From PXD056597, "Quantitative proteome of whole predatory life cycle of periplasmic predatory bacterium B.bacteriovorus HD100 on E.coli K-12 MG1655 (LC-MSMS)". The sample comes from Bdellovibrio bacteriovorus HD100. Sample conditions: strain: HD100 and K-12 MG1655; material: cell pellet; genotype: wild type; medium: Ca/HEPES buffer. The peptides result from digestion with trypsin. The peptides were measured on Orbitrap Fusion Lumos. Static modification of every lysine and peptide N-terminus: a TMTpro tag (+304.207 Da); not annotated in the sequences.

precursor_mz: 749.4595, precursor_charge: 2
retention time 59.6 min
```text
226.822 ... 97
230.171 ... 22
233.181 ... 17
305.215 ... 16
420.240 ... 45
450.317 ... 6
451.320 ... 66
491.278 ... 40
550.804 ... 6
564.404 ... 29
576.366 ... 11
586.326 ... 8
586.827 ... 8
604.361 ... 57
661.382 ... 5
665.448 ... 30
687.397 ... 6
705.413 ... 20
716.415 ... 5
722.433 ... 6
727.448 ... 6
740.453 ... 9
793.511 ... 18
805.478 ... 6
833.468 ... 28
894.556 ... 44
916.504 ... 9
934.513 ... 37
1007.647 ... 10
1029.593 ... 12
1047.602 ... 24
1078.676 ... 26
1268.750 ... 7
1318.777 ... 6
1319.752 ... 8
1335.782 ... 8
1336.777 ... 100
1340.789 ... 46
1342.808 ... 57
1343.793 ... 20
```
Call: DAITQTLK, probability 99%
PTMs: only the fixed ones | Theoretical neutral mass: 1496.9059 Da | Intensity explained: 55% | Bonds covered: 7 of 7 | Species: Bdellovibrio bacteriovorus | Order not shown by the fragments: none
Peak assignments:
y1	451.320
y2	564.404
y3	665.448
y4	793.511
y5	894.556
y6	1007.647
y7	1078.676
b1	420.240
b2	491.278
b3	604.361
b4	705.413
b5	833.468
b6	934.513
b7	1047.602
b4-H2O	687.397
b6-H2O	916.504
b7-H2O	1029.593
a3	576.366
a5	805.478
prec-H2O^2+	740.453
whole tag	305.215